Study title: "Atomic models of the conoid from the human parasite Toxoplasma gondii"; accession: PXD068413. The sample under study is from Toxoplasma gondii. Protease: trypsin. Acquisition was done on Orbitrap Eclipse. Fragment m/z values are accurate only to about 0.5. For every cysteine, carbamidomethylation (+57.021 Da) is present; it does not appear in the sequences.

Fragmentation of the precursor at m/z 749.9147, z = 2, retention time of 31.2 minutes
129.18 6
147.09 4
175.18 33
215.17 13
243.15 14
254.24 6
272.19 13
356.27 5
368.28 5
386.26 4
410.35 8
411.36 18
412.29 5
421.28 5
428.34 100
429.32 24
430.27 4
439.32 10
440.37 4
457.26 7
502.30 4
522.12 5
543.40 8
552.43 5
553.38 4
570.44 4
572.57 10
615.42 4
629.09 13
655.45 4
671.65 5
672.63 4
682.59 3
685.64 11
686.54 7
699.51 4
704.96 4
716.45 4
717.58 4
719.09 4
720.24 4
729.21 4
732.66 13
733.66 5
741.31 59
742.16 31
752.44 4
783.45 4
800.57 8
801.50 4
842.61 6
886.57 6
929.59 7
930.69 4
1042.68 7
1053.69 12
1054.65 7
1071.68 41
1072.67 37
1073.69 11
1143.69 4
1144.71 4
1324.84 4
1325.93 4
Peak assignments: [(175.18, "y1+ +R"), (428.34, "y3+ +PR"), (543.40, "y4+ +D"), (800.57, "y6+ +EK"), (929.59, "y7+ +E"), (1042.68, "y8+ +L"), (1143.69, "y9+ +T"), (572.57, "y9++"), (629.09, "y10++ +L"), (685.64, "y11++ +L"), (243.15, "b2+ +EL"), (356.27, "b3+ +L"), (457.26, "b4+ +T"), (570.44, "b5+ +L"), (699.51, "b6+ +E"), (1071.68, "b9+ +EKD"), (1324.84, "b11+ +PR"), (410.35, "y3-H2O+"), (411.36, "y3-NH3+"), (783.45, "y6-NH3+"), (439.32, "b4-H2O+"), (552.43, "b5-H2O+"), (1053.69, "b9-H2O+"), (215.17, "a2+"), (741.31, "precursor-H2O++"), (412.29, "y3-NH3+ 13C"), (440.37, "b4-H2O+ 13C"), (801.50, "y6+ 13C"), (930.69, "y7+ 13C"), (1144.71, "y9+ 13C")]
Likeliest peptide: ELLTLEEKDPRR - firm
Molecular formula: C64H111N19O22 | Intensity explained: 63% | Bonds covered: 9 of 11 | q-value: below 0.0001 | From protein: Ribosomal protein RPS9 (TGRH88_062360, A0A7J6JUT1) | Position in protein: 58-69 | Residues the ladder does not order: E7-K8, P10-R11